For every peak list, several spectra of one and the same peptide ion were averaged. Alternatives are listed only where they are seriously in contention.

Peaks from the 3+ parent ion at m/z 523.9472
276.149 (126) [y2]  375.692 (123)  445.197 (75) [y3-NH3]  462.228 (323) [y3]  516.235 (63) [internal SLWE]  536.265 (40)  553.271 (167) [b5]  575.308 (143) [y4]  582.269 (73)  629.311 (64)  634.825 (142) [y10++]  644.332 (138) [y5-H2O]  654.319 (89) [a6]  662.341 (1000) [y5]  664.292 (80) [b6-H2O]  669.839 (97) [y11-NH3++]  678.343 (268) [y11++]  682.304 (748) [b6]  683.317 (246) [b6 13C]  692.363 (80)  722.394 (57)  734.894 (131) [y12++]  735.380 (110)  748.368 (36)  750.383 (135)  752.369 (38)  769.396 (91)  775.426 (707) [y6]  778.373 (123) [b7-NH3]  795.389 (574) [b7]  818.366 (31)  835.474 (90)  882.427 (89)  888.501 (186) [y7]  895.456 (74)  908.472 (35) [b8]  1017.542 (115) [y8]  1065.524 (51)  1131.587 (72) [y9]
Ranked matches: {"TLSHNELLSLWEK": "99%"}
Molecular formula: C71H112N18O22
Monoisotopic mass: 1568.8199 Da

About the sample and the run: The material is from Zea mays. For these spectra the fragmentation method was CID.